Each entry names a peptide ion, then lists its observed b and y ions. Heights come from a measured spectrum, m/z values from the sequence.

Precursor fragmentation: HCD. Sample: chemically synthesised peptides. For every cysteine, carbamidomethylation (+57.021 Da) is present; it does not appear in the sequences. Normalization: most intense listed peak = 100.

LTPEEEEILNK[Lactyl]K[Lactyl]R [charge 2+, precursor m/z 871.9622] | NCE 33
175.1190/40(y1+) 215.1390/15(b2+) 375.2350/22(y2+) 575.3511/24(y3+) 689.3940/76(y4+) 699.3196/7(b6+) 764.8963/30(y11++) 802.4781/100(y5+) 815.4202/4(y12++) 915.5622/62(y6+)
1044.6047/54(y7+) 1173.6473/50(y8+) 1302.6899/64(y9+) 1431.7325/33(y10+) 1528.7853/43(y11+)

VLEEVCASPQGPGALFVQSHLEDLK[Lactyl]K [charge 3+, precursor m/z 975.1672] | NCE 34
147.1128/36(y1+) 213.1598/100(b2+) 342.2024/54(b3+) 347.2289/79(y2+) 460.3130/37(y3+) 471.2449/85(b4+) 570.3134/15(b5+) 575.3399/33(y4+) 704.3825/24(y5+) 764.9221/11(y12++)
817.4666/33(y6+) 877.4778/27(y15++) 905.9885/45(y16++) 954.5255/37(y7+) 1018.5442/72(y18++) 1041.5575/49(y8+) 1062.0602/18(y19++) 1169.6161/60(y9+) 1170.5459/21(b11+) 1268.6844/59(y10+)
1415.7529/54(y11+) 1528.8369/28(y12+) 1656.8955/11(y14+) 1753.9484/32(y15+) 1810.9697/37(y16+)

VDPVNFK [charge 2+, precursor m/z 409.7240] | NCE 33
147.1128/44(y1+) 215.1026/39(b2+) 254.1499/7(y4++) 294.1812/51(y2+) 302.6763/63(y5++) 312.1554/9(b3+) 408.2242/87(y3+) 507.2926/61(y4+) 604.3453/100(y5+) 719.3723/13(y6+)

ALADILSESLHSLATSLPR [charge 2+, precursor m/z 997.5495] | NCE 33
175.1190/16(y1+) 185.1284/30(b2+) 256.1656/10(b3+) 272.1717/17(y2+) 371.1925/72(b4+) 385.2558/5(y3+) 472.2878/10(y4+) 484.2766/35(b5+) 491.2774/4(y9++) 573.3355/13(y5+)
591.3355/2(y11++) 597.3607/9(b6+) 644.3726/18(y6+) 655.8568/3(y12++) 684.3926/3(b7+) 699.3728/12(y13++) 755.9149/11(y14++) 757.4567/10(y7+) 812.4568/11(y15++) 813.4352/3(b8+)
844.4887/55(y8+) 869.9703/6(y16++) 900.4673/3(b9+) 905.4889/12(y17++) 962.0309/3(y18++) 981.5476/66(y9+) 1094.6317/27(y10+) 1150.6102/6(b11+) 1181.6637/51(y11+) 1237.6423/7(b12+)
1310.7063/34(y12+) 1350.7263/2(b13+) 1397.7383/100(y13+) 1421.7634/4(b14+) 1510.8224/58(y14+) 1623.9065/7(y15+) 1738.9333/6(y16+) 1809.9705/4(y17+)

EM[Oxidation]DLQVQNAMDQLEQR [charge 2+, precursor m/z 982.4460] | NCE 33
175.1190/30(y1+) 277.0853/21(b2+) 303.1775/41(y2+) 392.1122/39(b3+) 432.2201/24(y3+) 505.1963/12(b4+) 545.3042/25(y4+) 633.2549/11(b5+) 673.3628/65(y5+) 788.3897/30(y6+)
919.4302/47(y7+) 990.4673/59(y8+) 1104.5103/100(y9+) 1232.5688/96(y10+) 1331.6372/100(y11+) 1459.6958/58(y12+) 1572.7799/13(y13+)

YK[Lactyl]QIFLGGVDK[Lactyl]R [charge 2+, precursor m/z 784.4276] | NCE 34
175.1190/18(y1+) 364.1867/83(b2+) 375.2350/100(y2+) 490.2620/9(y3+) 490.2660/9(b8++) 492.2453/56(b3+) 589.3304/5(y4+) 597.3137/1(b10++) 605.3293/8(b4+) 646.3519/14(y5+)
703.3734/83(y6+) 752.3978/2(b5+) 816.4574/54(y7+) 963.5258/99(y8+) 1076.6099/60(y9+) 1204.6685/66(y10+)

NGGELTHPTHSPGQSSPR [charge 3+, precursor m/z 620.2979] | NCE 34
172.0717/33(b2+) 175.1190/11(y1+) 229.0931/18(b3+) 358.1357/12(b4+) 364.6879/43(y7++) 527.2573/8(y10++) 575.7836/56(y11++) 631.3158/24(y6+) 644.3130/10(y12++) 694.8369/17(y13++)
728.3686/100(y7+) 751.3790/10(y14++) 815.4006/32(y8+) 815.9003/14(y15++) 844.4109/21(y16++) 872.9217/18(y17++) 952.4595/10(y9+) 1150.5599/63(y11+)

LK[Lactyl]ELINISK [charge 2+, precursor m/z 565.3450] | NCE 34
147.1128/100(y1+) 234.1448/47(y2+) 314.2074/47(b2+) 347.2289/16(y3+) 443.2500/44(b3+) 461.2718/25(y4+) 556.3341/9(b4+) 574.3559/24(y5+) 687.4399/20(y6+) 816.4825/39(y7+)

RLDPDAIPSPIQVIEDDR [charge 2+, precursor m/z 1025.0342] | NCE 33
175.1190/24(y1+) 270.1924/2(b2+) 290.1459/28(y2+) 385.2194/100(b3+) 405.1729/4(y3+) 597.2991/28(b5+) 668.3362/4(b6+) 746.3679/5(y6+) 781.4203/9(b7+) 965.5051/3(b9+)
1084.5634/3(y9+) 1175.6418/2(b11+) 1268.6481/13(y11+) 1303.7004/3(b12+) 1381.7322/4(y12+) 1452.7693/26(y13+) 1644.8955/3(b15+) 1664.8490/55(y15+) 1759.9225/14(b16+) 1779.8760/2(y16+)
1874.9495/7(b17+)

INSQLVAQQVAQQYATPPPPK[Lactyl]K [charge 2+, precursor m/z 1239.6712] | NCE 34
147.1128/12(y1+) 228.1343/9(b2+) 347.2289/8(y2+) 443.2249/17(b4+) 444.2816/22(y3+) 541.3344/61(y4+) 638.3872/33(y5+) 735.4399/100(y6+) 836.4876/9(y7+)

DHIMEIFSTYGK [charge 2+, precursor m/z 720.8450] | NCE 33
147.1128/7(y1+) 204.1343/14(y2+) 253.0931/100(b2+) 366.1772/33(b3+) 367.1976/11(y3+) 468.2453/9(y4+) 497.2177/5(b4+) 538.2601/1(y9++) 555.2773/10(y5+) 626.2603/13(b5+)
663.3315/3(y11++) 702.3457/12(y6+) 739.3444/10(b6+) 815.4298/7(y7+) 886.4128/4(b7+) 944.4724/9(y8+) 973.4448/1(b8+) 1074.4924/1(b9+) 1075.5128/26(y9+) 1188.5969/17(y10+)